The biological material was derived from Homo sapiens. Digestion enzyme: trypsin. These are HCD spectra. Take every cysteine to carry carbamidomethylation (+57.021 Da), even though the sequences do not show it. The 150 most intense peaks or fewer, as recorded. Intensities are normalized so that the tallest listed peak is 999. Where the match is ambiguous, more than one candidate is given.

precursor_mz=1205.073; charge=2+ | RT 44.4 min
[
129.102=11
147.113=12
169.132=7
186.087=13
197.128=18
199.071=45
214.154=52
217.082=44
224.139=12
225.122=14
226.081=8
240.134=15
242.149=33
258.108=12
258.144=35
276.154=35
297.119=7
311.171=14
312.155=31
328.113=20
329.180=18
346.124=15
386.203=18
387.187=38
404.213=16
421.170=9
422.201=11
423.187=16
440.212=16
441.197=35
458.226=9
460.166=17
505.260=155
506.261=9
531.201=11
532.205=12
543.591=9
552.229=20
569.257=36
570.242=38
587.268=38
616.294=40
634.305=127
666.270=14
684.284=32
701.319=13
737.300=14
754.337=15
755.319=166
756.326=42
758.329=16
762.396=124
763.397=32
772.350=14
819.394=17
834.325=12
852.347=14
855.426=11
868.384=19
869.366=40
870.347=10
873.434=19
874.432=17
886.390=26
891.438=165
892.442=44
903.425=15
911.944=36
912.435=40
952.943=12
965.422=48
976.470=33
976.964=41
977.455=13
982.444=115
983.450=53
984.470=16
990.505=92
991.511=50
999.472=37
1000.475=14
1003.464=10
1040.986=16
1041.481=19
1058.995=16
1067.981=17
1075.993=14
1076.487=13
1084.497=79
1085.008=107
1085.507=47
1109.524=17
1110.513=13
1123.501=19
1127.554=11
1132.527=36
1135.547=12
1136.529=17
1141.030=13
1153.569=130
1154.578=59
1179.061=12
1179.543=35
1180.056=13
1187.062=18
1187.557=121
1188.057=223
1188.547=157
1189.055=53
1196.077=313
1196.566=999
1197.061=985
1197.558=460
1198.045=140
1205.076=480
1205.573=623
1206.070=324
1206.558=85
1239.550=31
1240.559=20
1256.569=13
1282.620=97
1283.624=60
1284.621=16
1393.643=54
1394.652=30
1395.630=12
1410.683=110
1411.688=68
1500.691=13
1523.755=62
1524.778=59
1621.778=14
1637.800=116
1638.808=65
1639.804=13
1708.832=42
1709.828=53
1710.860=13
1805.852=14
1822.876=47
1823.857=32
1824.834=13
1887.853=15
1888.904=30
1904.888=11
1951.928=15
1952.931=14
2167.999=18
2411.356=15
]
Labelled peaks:
* 147.113 = y1 +K
* 276.154 = y2 +E
* 404.213 = y3 +Q
* 505.260 = y4 +T
* 634.305 = y5 +E
* 762.396 = y6 +K
* 891.438 = y7 +E
* 990.505 = y8 +V
* 1153.569 = y9 +Y
* 1282.620 = y10 +E
* 1410.683 = y11 +Q
* 1523.755 = y12 +L
* 1637.800 = y13 +N
* 819.394 = y13^2
* 1708.832 = y14 +A
* 1822.876 = y15 +N
* 911.944 = y15^2
* 1951.928 = y16 +E
* 976.470 = y16^2
* 1040.986 = y17^2 +E
* 2167.999 = y18 +S
* 1084.497 = y18^2
* 1141.030 = y19^2 +L
* 242.149 = b2 +QL
* 329.180 = b3 +S
* 458.226 = b4 +E
* 587.268 = b5 +E
* 772.350 = b7 +NA
* 886.390 = b8 +N
* 999.472 = b9 +L
* 1256.569 = b11 +QE
* 1904.888 = b16
* 952.943 = b16^2
* 1003.464 = b17^2 +T
* 129.102 = y1-H2O
* 258.144 = y2-H2O
* 386.203 = y3-H2O
* 387.187 = y3-NH3
* 616.294 = y5-H2O
* 873.434 = y7-H2O
* 1135.547 = y9-H2O
* 1393.643 = y11-NH3
* 1805.852 = y15-NH3
* 903.425 = y15-NH3^2
* 1075.993 = y18-NH3^2
* 1132.527 = y19-NH3^2
* 224.139 = b2-H2O
* 225.122 = b2-NH3
* 311.171 = b3-H2O
* 312.155 = b3-NH3
* 440.212 = b4-H2O
* 441.197 = b4-NH3
* 569.257 = b5-H2O
* 570.242 = b5-NH3
* 684.284 = b6-NH3
* 754.337 = b7-H2O
* 755.319 = b7-NH3
* 868.384 = b8-H2O
* 869.366 = b8-NH3
* 982.444 = b9-NH3
* 1109.524 = b10-H2O
* 1110.513 = b10-NH3
* 1239.550 = b11-NH3
* 1500.691 = b13-H2O
* 1887.853 = b16-NH3
* 1058.995 = b18-NH3^2
* 1123.501 = b19-NH3^2
* 214.154 = a2
* 1196.077 = prec-H2O^2
* 1196.566 = prec-NH3^2
* 1205.076 = prec^2
* 186.087 = int(NA)
* 199.071 = int(SE-H2O)
* 217.082 = int(SE)
* 258.108 = int(QE)
* 328.113 = int(SEE-H2O)
* 346.124 = int(SEE)
* 421.170 = int(QEY)
* 460.166 = int(SEEN)
* 506.261 = y4 isotope
* 756.326 = b7-NH3 isotope
* 763.397 = y6 isotope
* 874.432 = y7-H2O isotope
* 892.442 = y7 isotope
* 976.964 = y16^2 isotope
* 983.450 = b9-NH3 isotope
* 991.511 = y8 isotope
* 1000.475 = b9 isotope
* 1041.481 = y17^2 isotope
* 1076.487 = y18-NH3^2 isotope
* 1085.008 = y18^2 isotope
* 1085.507 = y18^2 2nd isotope
* 1154.578 = y9 isotope
* 1197.061 = prec-NH3^2 isotope
* 1197.558 = prec-NH3^2 2nd isotope
* 1205.573 = prec^2 isotope
* 1206.070 = prec^2 2nd isotope
* 1240.559 = b11-NH3 isotope
* 1283.624 = y10 isotope
* 1284.621 = y10 2nd isotope
* 1394.652 = y11-NH3 isotope
* 1411.688 = y11 isotope
* 1638.808 = y13 isotope
* 1639.804 = y13 2nd isotope
* 1709.828 = y14 isotope
* 1952.931 = y16 isotope
ID: QLSEENANLQEYVEKETQEK - firm
PTMs: none | Elemental formula: C101H161N27O41 | Share of listed intensity explained: 85% | Taxon: Homo sapiens | Order not shown by the fragments: none